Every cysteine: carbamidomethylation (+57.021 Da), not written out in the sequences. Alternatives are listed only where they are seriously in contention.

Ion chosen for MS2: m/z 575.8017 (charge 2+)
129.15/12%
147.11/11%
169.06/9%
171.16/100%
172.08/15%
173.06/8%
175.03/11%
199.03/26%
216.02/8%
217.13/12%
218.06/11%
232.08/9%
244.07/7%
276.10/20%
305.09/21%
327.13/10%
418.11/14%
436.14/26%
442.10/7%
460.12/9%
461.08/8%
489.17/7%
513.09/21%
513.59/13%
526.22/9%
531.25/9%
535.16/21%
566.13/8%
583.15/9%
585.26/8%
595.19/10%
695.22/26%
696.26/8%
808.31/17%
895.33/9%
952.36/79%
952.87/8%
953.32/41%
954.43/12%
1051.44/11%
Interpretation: VVGSLCVMSAK [99%]
Formula: C48H87N13O15S2
Bonds covered: 10 of 10
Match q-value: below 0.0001
Residues the ladder does not order: none
Matched peaks:
ion	m/z
a2	171.16
y9	952.36
y6	695.22
y4	436.14
b2	199.03
y3	305.09
y5	535.16
y7	808.31
y4-H2O	418.11
y10	1051.44
y2	218.06
y1	147.11
y10²⁺	526.22
y8	895.33
y6+i	696.26

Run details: Sample species: Trichodesmium erythraeum IMS101. Sample conditions: strain: IMS101. Protease used: trypsin. Tandem mass spectra were obtained on Orbitrap Fusion. Expect fragment mass errors of up to 0.5 m/z.